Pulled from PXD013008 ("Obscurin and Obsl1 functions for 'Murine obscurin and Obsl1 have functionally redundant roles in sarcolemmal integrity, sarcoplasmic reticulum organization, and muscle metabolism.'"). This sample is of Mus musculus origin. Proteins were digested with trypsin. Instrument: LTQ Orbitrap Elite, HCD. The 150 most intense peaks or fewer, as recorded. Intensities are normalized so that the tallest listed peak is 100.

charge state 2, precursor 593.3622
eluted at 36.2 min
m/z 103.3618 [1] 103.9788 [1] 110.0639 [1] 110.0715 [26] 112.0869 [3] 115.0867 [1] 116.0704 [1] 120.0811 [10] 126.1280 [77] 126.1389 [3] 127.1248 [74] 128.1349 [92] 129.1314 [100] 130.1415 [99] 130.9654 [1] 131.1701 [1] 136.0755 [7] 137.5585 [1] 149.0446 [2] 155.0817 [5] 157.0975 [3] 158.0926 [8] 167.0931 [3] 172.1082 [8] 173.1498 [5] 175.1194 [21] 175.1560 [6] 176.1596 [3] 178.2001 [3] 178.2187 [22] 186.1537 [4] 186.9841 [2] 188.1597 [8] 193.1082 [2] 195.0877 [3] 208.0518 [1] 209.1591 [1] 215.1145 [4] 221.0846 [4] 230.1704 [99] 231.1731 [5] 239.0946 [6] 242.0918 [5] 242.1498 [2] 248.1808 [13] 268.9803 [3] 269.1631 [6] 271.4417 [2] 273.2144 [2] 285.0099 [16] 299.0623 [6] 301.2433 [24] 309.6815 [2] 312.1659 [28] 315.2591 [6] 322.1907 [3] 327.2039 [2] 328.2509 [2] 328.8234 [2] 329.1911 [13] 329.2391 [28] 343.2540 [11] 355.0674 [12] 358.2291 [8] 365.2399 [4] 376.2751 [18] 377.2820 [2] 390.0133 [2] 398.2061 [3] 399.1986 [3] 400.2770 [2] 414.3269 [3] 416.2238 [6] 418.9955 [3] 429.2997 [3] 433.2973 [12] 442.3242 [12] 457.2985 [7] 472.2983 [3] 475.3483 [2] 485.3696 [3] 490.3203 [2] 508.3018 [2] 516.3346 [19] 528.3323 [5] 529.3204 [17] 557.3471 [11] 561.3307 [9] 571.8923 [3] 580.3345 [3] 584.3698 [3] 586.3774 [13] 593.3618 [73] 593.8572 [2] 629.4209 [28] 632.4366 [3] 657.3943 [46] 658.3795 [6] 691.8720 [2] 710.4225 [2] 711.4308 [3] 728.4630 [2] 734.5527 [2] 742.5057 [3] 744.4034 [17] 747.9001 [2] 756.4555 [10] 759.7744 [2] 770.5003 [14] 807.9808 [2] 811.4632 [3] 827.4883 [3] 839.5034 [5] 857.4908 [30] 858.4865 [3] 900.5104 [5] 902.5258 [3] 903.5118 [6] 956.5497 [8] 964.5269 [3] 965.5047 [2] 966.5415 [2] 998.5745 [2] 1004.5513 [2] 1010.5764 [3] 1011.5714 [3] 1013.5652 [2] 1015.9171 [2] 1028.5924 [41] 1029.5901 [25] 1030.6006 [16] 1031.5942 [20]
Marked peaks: {"112.0869": "R-17 immonium", "126.1280": "tag reporter", "127.1248": "tag reporter", "128.1349": "tag reporter", "129.1314": "tag reporter", "130.1415": "tag reporter", "158.0926": "y1-17", "175.1194": "y1", "215.1145": "y2-17", "230.1704": "intact tag", "231.1731": "intact tag isotope", "242.1498": "int. GAL", "301.2433": "a1", "312.1659": "y3-17", "329.1911": "y3", "329.2391": "b1", "399.1986": "y4-17", "414.3269": "a2", "416.2238": "y4", "442.3242": "b2", "586.3774": "b4", "593.3618": "parent^2+", "742.5057": "a6", "744.4034": "y8", "770.5003": "b6", "857.4908": "y9", "858.4865": "y9 isotope"}
Best hit: [TMT6plex]-VLSGALSPGR
Estimated confidence: near certain
Mods: a TMT 6/10/11-plex tag on the N-terminus
Mass error: +1.5 ppm
Matched intensity: 57%
Cleavages seen: 6 of 9
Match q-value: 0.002
From protein: Methylmalonic aciduria type A homolog, mitochondrial (Mmaa, Q8C7H1)
Position in protein: 393-402
Taxon: Mus musculus
Observed mass: 1184.710 Da